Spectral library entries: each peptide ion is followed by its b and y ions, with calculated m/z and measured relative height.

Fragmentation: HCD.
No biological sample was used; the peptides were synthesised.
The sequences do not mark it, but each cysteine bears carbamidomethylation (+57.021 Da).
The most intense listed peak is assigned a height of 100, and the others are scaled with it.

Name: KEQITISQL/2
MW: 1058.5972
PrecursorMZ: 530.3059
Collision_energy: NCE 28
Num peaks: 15
132.102 37 y1
258.145 7 b2
260.160 20 y2
300.671 11 b5++
347.193 33 y3
357.213 4 b6++
386.203 10 b3
400.729 15 b7++
460.277 4 y4
499.287 37 b4
561.324 6 y5
600.335 60 b5
713.419 100 b6
800.451 36 b7
928.510 46 b8

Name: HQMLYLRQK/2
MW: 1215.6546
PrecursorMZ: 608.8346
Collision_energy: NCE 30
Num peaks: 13
147.113 7 y1
266.125 55 b2
397.165 12 b3
510.249 8 b4
535.782 5 b8++
540.305 18 y8++
544.357 9 y4
673.313 4 b5
707.420 19 y5
786.397 3 b6
820.504 24 y6
951.544 100 y7
1079.603 44 y8

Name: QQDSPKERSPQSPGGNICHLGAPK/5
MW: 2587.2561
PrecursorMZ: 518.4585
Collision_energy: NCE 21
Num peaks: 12
244.166 8 y2
407.545 92 y12+++
436.556 8 y13+++
508.246 42 b14+++
533.777 8 y10++
562.287 33 y11++
565.268 8 b16+++
577.283 17 b10++
610.814 100 y12++
622.367 8 y6
654.330 25 y13++
684.829 8 b12++

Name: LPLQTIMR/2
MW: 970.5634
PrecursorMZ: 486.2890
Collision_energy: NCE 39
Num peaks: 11
175.119 25 y1
211.144 35 b2
306.159 10 y2
324.228 2 b3
381.221 2 y6++
419.243 10 y3
429.747 12 y7++
520.291 47 y4
648.350 100 y5
761.434 93 y6
858.487 34 y7

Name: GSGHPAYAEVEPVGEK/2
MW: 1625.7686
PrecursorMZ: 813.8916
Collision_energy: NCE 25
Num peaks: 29
147.113 4 y1
276.155 3 y2
333.177 11 y3
339.141 100 b4
432.245 2 y4
436.194 4 b5
507.231 12 b6
529.298 31 y5
644.825 13 y12++
658.341 6 y6
670.294 12 b7
676.318 1 b14++
713.354 9 y13++
740.839 2 b15++
741.331 8 b8
741.865 6 y14++
757.409 6 y7
785.381 2 y15++
870.374 5 b9
886.452 7 y8
957.489 14 y9
969.442 6 b10
1098.485 20 b11
1120.552 10 y10
1191.589 7 y11
1288.642 98 y12
1294.606 6 b13
1351.628 1 b14
1480.670 3 b15

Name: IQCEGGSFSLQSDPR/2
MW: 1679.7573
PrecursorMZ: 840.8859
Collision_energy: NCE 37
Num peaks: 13
175.119 9 y1
242.150 10 b2
272.172 100 y2
402.181 3 b3
602.289 2 y5
715.373 2 y6
802.405 4 y7
949.474 3 y8
1036.506 2 y9
1093.527 3 y10
1150.549 8 y11
1279.591 3 y12
1439.622 5 y13

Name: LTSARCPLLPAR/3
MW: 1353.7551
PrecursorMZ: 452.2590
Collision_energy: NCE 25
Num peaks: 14
172.108 2 y3++
175.119 3 y1
215.139 9 b2
343.209 19 y3
393.700 2 b7++
450.242 3 b8++
456.293 8 y4
527.303 4 y9++
569.377 1 y5
570.819 100 y10++
621.343 55 y11++
666.430 2 y6
689.340 2 b6
899.477 4 b8

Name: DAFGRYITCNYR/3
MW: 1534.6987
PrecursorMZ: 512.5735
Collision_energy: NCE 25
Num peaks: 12
187.071 12 b2
306.632 2 y4++
357.155 3 y5++
452.225 4 y3
573.280 1 y8++
601.790 42 y9++
612.256 8 y4
675.325 100 y10++
710.326 4 b6
710.843 2 y11++
713.304 13 y5
823.410 3 b7

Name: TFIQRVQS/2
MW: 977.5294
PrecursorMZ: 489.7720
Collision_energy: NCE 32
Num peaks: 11
106.050 2 y1
234.108 2 y2
249.123 29 b2
365.714 4 y6++
489.278 74 y4
490.266 19 b4
617.337 51 y5
646.367 8 b5
730.421 100 y6
745.436 6 b6
877.489 8 y7

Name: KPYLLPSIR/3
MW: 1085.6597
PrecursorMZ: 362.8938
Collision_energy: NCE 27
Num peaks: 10
175.119 9 y1
226.155 11 b2
236.648 35 y4++
288.203 5 y2
375.235 28 y3
389.218 10 b3
472.288 100 y4
502.302 80 b4
585.372 1 y5
615.386 13 b5

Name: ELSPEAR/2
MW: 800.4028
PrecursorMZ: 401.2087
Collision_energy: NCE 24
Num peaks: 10
175.119 5 y1
236.629 100 y4++
243.134 13 b2
246.156 24 y2
280.145 43 y5++
330.166 2 b3
375.199 17 y3
472.251 90 y4
559.283 74 y5
672.367 2 y6

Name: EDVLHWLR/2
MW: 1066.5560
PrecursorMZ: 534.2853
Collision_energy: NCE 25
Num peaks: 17
175.119 17 y1
245.077 34 b2
288.203 16 y2
306.174 33 y4++
344.145 43 b3
362.716 25 y5++
412.250 59 y6++
457.229 7 b4
469.764 22 y7++
474.282 63 y3
594.288 20 b5
611.341 100 y4
724.425 45 y5
780.367 6 b6
823.494 11 y6
893.452 7 b7
938.521 2 y7